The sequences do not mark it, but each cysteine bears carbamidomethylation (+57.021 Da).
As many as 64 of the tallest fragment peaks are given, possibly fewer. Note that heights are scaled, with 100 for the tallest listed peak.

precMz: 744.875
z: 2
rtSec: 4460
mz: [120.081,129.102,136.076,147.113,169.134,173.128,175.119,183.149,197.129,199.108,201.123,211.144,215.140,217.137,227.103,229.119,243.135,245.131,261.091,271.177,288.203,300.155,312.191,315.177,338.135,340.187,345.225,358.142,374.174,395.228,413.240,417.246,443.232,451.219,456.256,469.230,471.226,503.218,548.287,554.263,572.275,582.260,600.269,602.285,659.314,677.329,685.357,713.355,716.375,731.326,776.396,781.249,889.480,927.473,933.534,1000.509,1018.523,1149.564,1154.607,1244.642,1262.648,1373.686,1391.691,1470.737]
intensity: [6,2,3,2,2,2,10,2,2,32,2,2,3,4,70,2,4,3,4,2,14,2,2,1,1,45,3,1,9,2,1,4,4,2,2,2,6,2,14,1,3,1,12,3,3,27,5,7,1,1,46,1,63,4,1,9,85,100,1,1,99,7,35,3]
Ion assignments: 175.119 -> y1, 288.203 -> y2, 417.246 -> y3, 548.287 -> y4, 677.329 -> y5, 776.396 -> y6, 889.480 -> y7, 1018.523 -> y8, 1149.564 -> y9, 1262.648 -> y10, 1391.691 -> y11, 227.103 -> b2, 340.187 -> b3, 471.226 -> b4, 600.269 -> b5, 713.355 -> b6, 271.177 -> y2-17, 659.314 -> y5-18, 1000.509 -> y8-18, 1244.642 -> y10-18, 1373.686 -> y11-18, 582.260 -> b5-18, 199.108 -> a2, 312.191 -> a3, 443.232 -> a4, 572.275 -> a5, 685.357 -> a6, 201.123 -> internal-VE-28, 215.140 -> internal-EL-28, 217.137 -> internal-LM-28, 229.119 -> internal-VE, 243.135 -> internal-EL, 245.131 -> internal-LM, 261.091 -> internal-ME, 374.174 -> internal-ELM, 503.218 -> internal-ELME
First choice: PELMELVEMEIR - 0.99
Modified residues: none
Matched intensity: 93%
Bond coverage: 11 of 11
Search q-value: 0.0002
Measured neutral mass: 1487.735 Da
Cleavage: one end was not made by the enzyme
Stretches of unproven order: none

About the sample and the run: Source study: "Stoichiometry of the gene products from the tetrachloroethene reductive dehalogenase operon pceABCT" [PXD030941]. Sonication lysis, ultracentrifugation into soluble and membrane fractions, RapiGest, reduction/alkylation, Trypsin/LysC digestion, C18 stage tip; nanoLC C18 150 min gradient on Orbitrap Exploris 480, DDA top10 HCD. Digestion protease: trypsin. Mass spectrometer: Orbitrap Exploris 480.